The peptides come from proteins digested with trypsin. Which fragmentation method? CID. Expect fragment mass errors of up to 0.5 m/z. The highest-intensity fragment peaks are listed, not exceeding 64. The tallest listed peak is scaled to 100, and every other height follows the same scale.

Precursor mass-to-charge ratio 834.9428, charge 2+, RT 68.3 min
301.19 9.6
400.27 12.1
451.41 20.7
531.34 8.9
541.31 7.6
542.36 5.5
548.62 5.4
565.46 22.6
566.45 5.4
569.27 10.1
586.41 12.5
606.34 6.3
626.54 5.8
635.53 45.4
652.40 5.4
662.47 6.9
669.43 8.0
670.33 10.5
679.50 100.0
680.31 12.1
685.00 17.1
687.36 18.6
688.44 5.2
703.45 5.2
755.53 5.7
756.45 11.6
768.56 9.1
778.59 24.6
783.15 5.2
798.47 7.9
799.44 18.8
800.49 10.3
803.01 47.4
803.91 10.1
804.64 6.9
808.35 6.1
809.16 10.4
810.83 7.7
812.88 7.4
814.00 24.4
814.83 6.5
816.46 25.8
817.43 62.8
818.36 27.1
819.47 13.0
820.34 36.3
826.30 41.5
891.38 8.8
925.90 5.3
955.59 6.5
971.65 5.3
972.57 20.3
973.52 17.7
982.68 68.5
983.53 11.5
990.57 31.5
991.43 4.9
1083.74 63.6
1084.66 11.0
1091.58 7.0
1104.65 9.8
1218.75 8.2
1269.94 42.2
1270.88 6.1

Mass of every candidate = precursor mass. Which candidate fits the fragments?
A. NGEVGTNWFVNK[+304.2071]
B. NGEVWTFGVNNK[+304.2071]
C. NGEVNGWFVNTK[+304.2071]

B
b and y ions with a match: 10 for A, 18 for B and 7 for C.

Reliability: 0.99
Ions assigned: y(3) 679.50 | y(6) 982.68 | y(7) 1083.74 | b(7)-NH3 or y(5)-H2O 817.43 | y(8)++ 635.53 | y(8) 1269.94 | p-H2O++ 826.30 | b(9) 990.57 | b(7)-H2O 816.46 | y(4) 778.59 | y(2) 565.46 | y(1) 451.41 | b(9)-H2O 972.57 | b(6) 687.36 | y(9)++ 685.00 | b(5) 586.41 | b(4) 400.27 | y(3) isotope 680.31 | y(6) isotope 983.53 | y(7) isotope 1084.66 | b(6)-NH3 670.33 | b(5)-NH3 569.27 | b(10) 1104.65 | b(3) 301.19 | b(8) 891.38 | b(11) 1218.75 | b(6)-H2O 669.43 | y(3)-NH3 662.47 | y(8) isotope 1270.88 | y(8)-H2O++ 626.54 | y(2) isotope 566.45 | b(6) isotope 688.44 | b(9) isotope 991.43